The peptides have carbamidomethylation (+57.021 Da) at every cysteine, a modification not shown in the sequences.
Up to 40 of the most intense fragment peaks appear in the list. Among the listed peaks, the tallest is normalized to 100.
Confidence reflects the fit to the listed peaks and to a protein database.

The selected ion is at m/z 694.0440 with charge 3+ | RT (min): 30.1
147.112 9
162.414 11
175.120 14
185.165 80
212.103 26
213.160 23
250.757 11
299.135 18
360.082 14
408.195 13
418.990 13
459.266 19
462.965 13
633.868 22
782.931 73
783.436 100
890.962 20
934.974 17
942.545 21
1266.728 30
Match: VLSTDPNSPNLKNQLAAAAR (prob. 90%)
PTMs: none | Chemical formula: C88H150N28O30 | Matched intensity: 81% | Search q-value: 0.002 | Protein: Talin-1 isoform X1 (tln1, A0ABM3CSR7) | Residues whose order the peaks leave open: V1-L2, T4-D5, P6-S8, P9-L11, K12-L15
Peak identities: {"783.436": "y15++ isotope", "185.165": "a2", "782.931": "y15++", "1266.728": "y12", "212.103": "int PN", "213.160": "b2", "633.868": "y12++", "942.545": "y9", "890.962": "y17++", "459.266": "y5", "299.135": "int PNS", "175.120": "y1"}

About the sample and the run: The specimen is from Salmo salar. Skin mucus soluble protein (20 µg in PBS, pH 8 with ammonium bicarbonate) digested with trypsin overnight; nanoLC (Ultimate 3000) coupled to Q Exactive LC-MS/MS; MaxQuant label-free (MaxLFQ) quantification against salmon proteome. Sample conditions: material: skin mucus; time: 7 weeks of feeding. Protease: trypsin. Data were collected with HCD fragmentation on Q Exactive.